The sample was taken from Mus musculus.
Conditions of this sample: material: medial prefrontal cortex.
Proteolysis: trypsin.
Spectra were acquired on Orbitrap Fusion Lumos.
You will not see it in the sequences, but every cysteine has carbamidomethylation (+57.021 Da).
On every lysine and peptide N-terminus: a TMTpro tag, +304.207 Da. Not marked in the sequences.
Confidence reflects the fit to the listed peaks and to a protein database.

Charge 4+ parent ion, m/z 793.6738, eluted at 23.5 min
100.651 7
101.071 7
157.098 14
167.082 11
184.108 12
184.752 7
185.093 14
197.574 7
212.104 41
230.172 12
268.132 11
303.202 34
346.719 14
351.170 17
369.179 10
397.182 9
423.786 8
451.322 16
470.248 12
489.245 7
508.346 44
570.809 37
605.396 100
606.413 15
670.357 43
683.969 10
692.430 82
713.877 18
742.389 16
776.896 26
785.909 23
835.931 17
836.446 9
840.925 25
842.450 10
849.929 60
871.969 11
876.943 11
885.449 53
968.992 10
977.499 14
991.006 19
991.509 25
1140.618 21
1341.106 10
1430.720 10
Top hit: REHANIDAQSGSQAPNPSTTISPGK, 99%
Chemical formula: C121[13C]14H221N37[15N]4O46
Intensity explained: 78%
Protein match: NAD-dependent protein deacetylase sirtuin-2 (Sirt2, Q8VDQ8)
Position in protein: 347-371
Taxon: Mus musculus
Neutral mass: 3170.666 Da
Stretches of unproven order: R1-D7, A8-Q9, P15-N16, P17-I21
Peak identities: 101.071 = immonium Q; 157.098 = internal-PS-28; 167.082 = internal-PS-18; 184.108 = internal-PN-28; 185.093 = internal-PS; 212.104 = internal-PN; 303.202 = y3^2+; 346.719 = y4^2+; 451.322 = y1; 508.346 = y2; 570.809 = b7^2+; 605.396 = y3; 670.357 = b9^2+; 692.430 = y4; 713.877 = b10^2+; 742.389 = b11^2+; 776.896 = b12-18^2+; 785.909 = b12^2+; 836.446 = y14-17^2+; 840.925 = b13-18^2+; 849.929 = b13^2+; 876.943 = b14-17^2+; 885.449 = b14^2+; 991.006 = b16^2+; 991.509 = b16^2+ 13C; 1140.618 = b7